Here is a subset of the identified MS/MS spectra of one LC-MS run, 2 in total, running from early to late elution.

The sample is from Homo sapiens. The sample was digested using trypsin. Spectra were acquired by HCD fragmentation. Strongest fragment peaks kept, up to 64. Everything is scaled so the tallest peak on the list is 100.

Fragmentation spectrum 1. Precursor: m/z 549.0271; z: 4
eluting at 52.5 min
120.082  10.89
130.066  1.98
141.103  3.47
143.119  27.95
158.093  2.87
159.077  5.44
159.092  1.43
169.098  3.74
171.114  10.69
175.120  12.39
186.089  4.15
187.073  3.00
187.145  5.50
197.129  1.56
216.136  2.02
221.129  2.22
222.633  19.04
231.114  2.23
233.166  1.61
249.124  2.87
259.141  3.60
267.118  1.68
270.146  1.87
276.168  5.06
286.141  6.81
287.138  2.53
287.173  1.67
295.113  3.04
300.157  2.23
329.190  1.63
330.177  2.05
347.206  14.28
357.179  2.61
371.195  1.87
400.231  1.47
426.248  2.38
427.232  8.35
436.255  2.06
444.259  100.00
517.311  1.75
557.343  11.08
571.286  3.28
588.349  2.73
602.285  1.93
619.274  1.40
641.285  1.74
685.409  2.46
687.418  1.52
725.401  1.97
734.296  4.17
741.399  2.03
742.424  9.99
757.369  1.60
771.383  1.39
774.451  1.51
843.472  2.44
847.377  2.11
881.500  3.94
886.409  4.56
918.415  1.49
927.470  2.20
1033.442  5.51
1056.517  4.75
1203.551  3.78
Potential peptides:
1) AVDALDRWEM[Oxidation]FTGQLPATR 0.99
Peak annotations:
175.12  y1
276.17  y2
347.21  y3
444.26  y4
222.63  y4++
557.34  y5
742.42  y7
843.47  y8
171.11  b2
286.14  b3
357.18  b4
741.40  b7
927.47  b8
1056.52  b9
1203.55  b10
602.29  b10++
158.09  y1-NH3
259.14  y2-NH3
330.18  y3-NH3
426.25  y4-H2O
427.23  y4-NH3
725.40  y7-NH3
143.12  a2
141.10  int(PA-CO)
159.08  int(TG)
169.10  int(PA)
186.09  int(GQ)
187.07  int(DA)
221.13  int(FT-CO)
231.11  int(FT-H2O)
249.12  int(FT)
267.12  int(M[Oxidation]F-CO)
270.15  int(PAT)
287.14  int(TGQ)
295.11  int(M[Oxidation]F)
300.16  int(DAL)
120.08  imm. F
159.09  imm. W

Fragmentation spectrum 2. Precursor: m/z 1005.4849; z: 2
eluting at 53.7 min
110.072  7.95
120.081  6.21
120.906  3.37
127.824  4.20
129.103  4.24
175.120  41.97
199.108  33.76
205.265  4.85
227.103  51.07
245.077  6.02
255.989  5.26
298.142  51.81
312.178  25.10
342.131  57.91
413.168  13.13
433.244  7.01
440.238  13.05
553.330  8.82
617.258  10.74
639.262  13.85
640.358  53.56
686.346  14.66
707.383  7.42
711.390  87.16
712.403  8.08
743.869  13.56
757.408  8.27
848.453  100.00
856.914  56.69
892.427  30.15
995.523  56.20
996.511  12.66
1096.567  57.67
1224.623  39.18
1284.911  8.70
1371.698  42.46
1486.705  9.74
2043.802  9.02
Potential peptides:
1) PEAPEDFQTFHASLQHR 0.99
Peak annotations:
175.12  y1
312.18  y2
440.24  y3
553.33  y4
640.36  y5
711.39  y6
848.45  y7
995.52  y8
1096.57  y9
1224.62  y10
1371.70  y11
686.35  y11++
1486.71  y12
743.87  y12++
856.91  y14++
892.43  y15++
227.10  b2
298.14  b3
639.26  b6
199.11  a2
245.08  int(ED)
342.13  int(PED)
413.17  int(APED)
617.26  int(PEDFQ)
110.07  imm. H
120.08  imm. F